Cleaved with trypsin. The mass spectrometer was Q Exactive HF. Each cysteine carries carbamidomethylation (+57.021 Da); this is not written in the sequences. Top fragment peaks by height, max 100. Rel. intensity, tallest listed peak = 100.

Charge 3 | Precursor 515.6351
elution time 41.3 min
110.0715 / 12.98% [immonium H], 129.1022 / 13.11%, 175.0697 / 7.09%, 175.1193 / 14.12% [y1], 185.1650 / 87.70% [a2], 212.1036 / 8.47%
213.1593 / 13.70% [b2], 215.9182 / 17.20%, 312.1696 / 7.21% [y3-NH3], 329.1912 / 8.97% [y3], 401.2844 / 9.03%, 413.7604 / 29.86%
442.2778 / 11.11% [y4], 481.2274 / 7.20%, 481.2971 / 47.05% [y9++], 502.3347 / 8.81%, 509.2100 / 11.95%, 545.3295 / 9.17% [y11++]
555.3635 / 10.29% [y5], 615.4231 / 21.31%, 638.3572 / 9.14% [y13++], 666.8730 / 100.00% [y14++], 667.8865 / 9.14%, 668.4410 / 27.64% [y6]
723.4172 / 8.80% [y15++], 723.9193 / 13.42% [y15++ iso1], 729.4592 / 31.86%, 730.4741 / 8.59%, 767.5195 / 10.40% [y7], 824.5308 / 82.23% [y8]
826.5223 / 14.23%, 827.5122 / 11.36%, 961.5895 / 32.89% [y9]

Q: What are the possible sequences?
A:
1. VLGGEGAHGVLILGPR, 99%

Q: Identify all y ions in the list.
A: y1, y3, y4, y5, y6, y7, y8, y9, y11, y13, y14 and y15.

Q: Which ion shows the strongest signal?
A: The ion y14++ accounts for m/z 666.8730: the last 14 residues (GGEGAHGVLILGPR), charge 2+.